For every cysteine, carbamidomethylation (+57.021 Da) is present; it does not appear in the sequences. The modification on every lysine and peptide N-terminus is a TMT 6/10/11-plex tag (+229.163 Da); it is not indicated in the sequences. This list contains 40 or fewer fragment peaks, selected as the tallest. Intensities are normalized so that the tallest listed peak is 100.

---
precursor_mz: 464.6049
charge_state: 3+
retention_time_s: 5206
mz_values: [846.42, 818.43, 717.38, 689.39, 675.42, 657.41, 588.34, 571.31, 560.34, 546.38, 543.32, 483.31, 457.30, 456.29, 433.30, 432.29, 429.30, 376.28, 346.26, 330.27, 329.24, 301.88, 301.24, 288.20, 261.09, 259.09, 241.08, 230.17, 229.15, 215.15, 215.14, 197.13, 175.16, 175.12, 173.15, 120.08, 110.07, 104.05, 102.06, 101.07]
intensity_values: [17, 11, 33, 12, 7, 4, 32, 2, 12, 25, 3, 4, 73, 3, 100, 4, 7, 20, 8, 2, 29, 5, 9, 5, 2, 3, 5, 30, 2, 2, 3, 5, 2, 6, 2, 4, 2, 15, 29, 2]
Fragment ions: 101.07 (immonium Q), 102.06 (immonium E), 104.05 (immonium M), 230.17 (tag ion), 241.08 (int. EE-H2O), 259.09 (int. EE), 261.09 (int. ME), 301.24 (a1), 329.24 (b1), 376.28 (y1), 429.30 (a2), 433.30 (y2), 457.30 (b2), 546.38 (y3), 560.34 (a3), 571.31 (b3-NH3), 588.34 (b3), 657.41 (y4-H2O), 675.42 (y4), 689.39 (a4), 717.38 (b4), 818.43 (a5), 846.42 (b5)
Leading candidate: VQMEELGK
How sure: 99%
PTMs: only the fixed ones
Molecular formula: C55[13C]8H108N12[15N]2O18S
Calculated mass: 1390.7896 Da
Precursor error: +2.4 ppm
Matched intensity: 89%
Backbone bonds with an ion: 7 of 7
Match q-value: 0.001
From protein: Plectin (Plec, Q9QXS1)
Location: 2380-2387
Species: Mus musculus
Measured neutral mass: 1390.793 Da

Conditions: The sample was prepared from Mus musculus. Sample details: material: heart; mixed conditions: sexes and strains or genotypes in one TMT set; fraction: 3. Proteins were subjected to digestion with trypsin. Which instrument and fragmentation? Q Exactive HF and HCD.